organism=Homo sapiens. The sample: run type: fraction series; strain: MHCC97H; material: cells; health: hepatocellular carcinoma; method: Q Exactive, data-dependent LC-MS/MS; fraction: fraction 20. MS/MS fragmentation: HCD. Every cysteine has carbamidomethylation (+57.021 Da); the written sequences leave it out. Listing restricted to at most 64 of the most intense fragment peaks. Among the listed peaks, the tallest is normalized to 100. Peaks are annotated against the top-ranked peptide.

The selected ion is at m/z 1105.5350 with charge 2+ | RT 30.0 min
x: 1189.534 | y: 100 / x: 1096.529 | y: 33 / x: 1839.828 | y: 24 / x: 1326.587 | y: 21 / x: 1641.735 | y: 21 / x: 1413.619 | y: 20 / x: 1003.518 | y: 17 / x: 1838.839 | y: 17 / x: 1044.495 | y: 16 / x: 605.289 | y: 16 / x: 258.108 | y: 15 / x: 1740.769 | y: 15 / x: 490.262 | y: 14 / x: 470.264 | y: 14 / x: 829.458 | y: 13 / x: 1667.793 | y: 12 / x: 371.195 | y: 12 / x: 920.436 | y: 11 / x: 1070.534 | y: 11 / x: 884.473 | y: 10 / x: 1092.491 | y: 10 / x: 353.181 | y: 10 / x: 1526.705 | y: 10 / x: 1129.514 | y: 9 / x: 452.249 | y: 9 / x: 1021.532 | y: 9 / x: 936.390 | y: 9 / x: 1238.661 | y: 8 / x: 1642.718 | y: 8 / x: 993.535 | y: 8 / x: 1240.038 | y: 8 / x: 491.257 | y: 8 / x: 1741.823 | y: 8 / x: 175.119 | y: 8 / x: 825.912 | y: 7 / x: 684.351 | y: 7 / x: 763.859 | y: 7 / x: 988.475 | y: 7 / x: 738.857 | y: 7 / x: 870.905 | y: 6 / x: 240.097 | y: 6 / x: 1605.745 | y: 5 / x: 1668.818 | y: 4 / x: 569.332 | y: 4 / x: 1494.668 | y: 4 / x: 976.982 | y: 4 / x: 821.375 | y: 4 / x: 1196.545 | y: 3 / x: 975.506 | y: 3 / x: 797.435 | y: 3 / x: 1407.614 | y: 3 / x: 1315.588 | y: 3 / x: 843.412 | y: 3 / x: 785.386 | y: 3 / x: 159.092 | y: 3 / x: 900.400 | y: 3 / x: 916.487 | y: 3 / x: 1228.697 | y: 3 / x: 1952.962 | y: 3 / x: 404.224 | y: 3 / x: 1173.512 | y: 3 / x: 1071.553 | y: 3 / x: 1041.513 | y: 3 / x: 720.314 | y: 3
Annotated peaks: 175.119 [y1 +R], 490.262 [y4 +Q[+0.9840]VS], 605.289 [y5 +D], 720.314 [y6 +D], 936.390 [y8 +SE], 1092.491 [y10 +GV], 1189.534 [y11 +P], 1326.587 [y12 +H], 1413.619 [y13 +S], 1526.705 [y14 +L], 763.859 [y14(2+)], 1641.735 [y15 +D], 821.375 [y15(2+)], 870.905 [y16(2+) +V], 920.436 [y17(2+) +V], 1952.962 [y18 +I], 976.982 [y18(2+)], 258.108 [b2 +EQ], 371.195 [b3 +I], 470.264 [b4 +V], 569.332 [b5 +V], 684.351 [b6 +D], 797.435 [b7 +L], 884.473 [b8 +S], 1021.532 [b9 +H], 240.097 [b2-18], 353.181 [b3-18], 452.249 [b4-18], 1003.518 [b9-18], 993.535 [a9], 1096.529 [p-18(2+)]
Putative peptide: EQIVVDLSHPGVSEDDQ[+0.9840]VSR - 99%
Mods: deamidation on Q17; Calculated mass: 2209.0499 Da; Share of listed intensity explained: 64%; Cleavages seen: 14 of 19; Protein match: UDP-glucose 6-dehydrogenase (UGDH, O60701); Species: Homo sapiens